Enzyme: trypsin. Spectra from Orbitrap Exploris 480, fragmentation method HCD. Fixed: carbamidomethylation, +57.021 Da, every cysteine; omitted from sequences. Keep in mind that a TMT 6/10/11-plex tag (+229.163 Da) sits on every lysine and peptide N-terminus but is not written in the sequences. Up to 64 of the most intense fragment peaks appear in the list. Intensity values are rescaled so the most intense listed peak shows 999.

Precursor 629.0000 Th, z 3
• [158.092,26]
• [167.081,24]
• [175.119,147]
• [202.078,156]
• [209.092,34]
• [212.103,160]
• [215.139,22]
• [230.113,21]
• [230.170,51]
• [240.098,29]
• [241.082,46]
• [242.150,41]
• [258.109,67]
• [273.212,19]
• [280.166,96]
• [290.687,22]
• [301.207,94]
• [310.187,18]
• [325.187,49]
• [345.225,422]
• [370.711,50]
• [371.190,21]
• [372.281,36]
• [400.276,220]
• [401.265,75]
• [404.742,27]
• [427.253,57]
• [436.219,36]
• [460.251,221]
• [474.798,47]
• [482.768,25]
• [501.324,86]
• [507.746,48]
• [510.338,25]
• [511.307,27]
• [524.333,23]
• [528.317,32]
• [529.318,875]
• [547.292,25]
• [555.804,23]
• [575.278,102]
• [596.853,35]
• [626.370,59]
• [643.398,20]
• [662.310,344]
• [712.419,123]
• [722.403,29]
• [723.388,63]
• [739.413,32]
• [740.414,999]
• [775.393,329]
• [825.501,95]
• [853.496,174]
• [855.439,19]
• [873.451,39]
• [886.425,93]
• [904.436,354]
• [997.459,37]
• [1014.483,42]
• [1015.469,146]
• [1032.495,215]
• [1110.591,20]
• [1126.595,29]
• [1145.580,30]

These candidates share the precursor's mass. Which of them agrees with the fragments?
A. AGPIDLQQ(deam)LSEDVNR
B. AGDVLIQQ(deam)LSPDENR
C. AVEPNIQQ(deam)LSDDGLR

C = AVEPNIQQ(deam)LSDDGLR. The b and y ion matches total 2 for A, 2 for B and 16 for C.

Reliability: 0.98
Fragment assignments:
- y1-NH3, 158.09
- y1, 175.12
- internal PN, 212.10
- internal QQ(deam)-CO, 230.11
- tag ion, 230.17
- internal IQ, 242.15
- internal QQ(deam), 258.11
- a1, 273.21
- b1, 301.21
- internal PNI, 325.19
- y3, 345.23
- internal IQQ(deam), 371.19
- a2, 372.28
- b2, 400.28
- y4, 460.25
- a3, 501.32
- y9-H2O^2+, 507.75
- b3-H2O, 511.31
- b3, 529.32
- y5, 575.28
- b4, 626.37
- y6, 662.31
- a5, 712.42
- b5-H2O, 722.40
- b5-NH3, 723.39
- b5, 740.41
- y7, 775.39
- a6, 825.50
- b6, 853.50
- y8-H2O, 886.43
- y8, 904.44
- y9-H2O, 1014.48
- y9-NH3, 1015.47
- y9, 1032.50
- b8, 1110.59
- y10, 1145.58